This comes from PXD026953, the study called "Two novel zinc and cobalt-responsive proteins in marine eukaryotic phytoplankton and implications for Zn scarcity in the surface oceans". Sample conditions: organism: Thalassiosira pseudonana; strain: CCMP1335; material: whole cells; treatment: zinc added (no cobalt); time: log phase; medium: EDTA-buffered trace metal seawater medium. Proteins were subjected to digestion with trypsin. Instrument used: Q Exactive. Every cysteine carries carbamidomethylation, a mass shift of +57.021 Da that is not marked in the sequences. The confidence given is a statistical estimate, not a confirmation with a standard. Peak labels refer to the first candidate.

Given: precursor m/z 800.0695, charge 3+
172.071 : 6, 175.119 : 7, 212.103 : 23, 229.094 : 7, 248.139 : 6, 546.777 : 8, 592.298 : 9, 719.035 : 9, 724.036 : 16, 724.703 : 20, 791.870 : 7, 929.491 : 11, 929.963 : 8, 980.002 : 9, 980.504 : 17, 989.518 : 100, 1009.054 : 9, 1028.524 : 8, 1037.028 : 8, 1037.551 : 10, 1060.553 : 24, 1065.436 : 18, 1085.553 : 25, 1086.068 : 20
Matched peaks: 175.119 y1, 989.518 y9, 1060.553 y10, 929.491 y17^2+, 980.002 y18^2+, 1037.028 y19^2+, 1085.553 y20^2+, 724.036 y20^3+, 229.094 b3, 1028.524 y19-NH3^2+, 172.071 GN internal, 212.103 NP internal, 980.504 y18^2+ isotope
What it could be:
1) GGNPNTFEAILSHAPGTINGQFR, 90%
Modifications: none | Theoretical neutral mass: 2397.1826 Da | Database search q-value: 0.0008